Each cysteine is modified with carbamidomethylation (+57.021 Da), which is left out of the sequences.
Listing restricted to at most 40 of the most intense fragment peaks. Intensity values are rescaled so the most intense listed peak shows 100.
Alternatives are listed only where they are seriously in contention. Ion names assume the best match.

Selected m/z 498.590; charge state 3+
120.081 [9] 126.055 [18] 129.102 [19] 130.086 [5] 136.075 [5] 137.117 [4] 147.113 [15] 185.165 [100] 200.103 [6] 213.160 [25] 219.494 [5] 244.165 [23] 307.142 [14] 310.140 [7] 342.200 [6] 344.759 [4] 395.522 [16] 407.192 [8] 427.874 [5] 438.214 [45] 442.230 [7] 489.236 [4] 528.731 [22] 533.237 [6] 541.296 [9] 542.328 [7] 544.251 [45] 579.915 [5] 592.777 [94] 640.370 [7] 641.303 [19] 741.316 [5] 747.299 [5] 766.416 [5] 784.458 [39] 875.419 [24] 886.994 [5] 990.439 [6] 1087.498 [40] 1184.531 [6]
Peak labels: 129.102 is y1-H2O | 130.086 is y1-NH3 | 147.113 is y1 | 185.165 is a2 | 213.160 is b2 | 307.142 is y2 | 310.140 is int(PPD) | 395.522 is y9(3+) | 407.192 is int(PPPD) | 427.874 is y10(3+) | 438.214 is y6(2+) | 533.237 is y4 | 544.251 is y8(2+) | 592.777 is y9(2+) | 641.303 is y10(2+) | 875.419 is y6 | 990.439 is y7 | 1087.498 is y8 | 1184.531 is y9
Best candidate: VIPPPDWRPECK (99%)
Mods: only the fixed ones | Molecular formula: C68H104N18O18S | Protein: Protein Jumonji (JARID2, Q92833) | Species: Homo sapiens | Observed mass: 1492.748 Da | Stretches of unproven order: V1-I2, W7-R8, P9-E10

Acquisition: Taxon: Homo sapiens. Experimental condition: material: cultured cells; method: SILAC triplex (light, medium, heavy), Q Exactive HCD DDA; mixed cell types: embryonic stem cells, embryonic stem cell-derived MSC, bone marrow-derived MSC; extract: chromatin-bound protein fraction; fraction: 6. The peptides come from proteins digested with trypsin. Frag. method: HCD.